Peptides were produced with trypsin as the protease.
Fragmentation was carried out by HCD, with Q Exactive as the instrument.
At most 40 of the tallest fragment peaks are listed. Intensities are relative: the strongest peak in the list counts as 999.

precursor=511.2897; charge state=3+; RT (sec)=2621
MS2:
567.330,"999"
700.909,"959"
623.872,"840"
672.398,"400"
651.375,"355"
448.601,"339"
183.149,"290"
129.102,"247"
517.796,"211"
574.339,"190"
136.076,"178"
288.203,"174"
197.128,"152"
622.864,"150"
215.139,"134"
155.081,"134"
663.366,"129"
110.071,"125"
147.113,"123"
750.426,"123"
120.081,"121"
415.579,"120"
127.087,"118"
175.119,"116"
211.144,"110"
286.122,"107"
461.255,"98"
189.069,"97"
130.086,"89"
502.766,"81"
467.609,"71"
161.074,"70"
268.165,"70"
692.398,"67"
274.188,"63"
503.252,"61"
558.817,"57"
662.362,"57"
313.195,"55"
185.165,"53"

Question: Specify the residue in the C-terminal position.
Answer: V, valine.

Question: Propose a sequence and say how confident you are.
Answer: MGPLINRPHLERV (0.99)

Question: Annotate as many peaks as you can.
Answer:
567.330,y9²⁺
700.909,y12²⁺
623.872,y10²⁺
672.398,y11²⁺
448.601,y11³⁺
183.149,internal PL-CO
155.081,internal GP
110.071,imm(H)
750.426,y6
127.087,internal GP-CO
211.144,internal PL
286.122,b3
189.069,b2
467.609,y12³⁺
161.074,a2
268.165,internal GPL
692.398,y12-NH3²⁺
274.188,y2
558.817,y9-NH3²⁺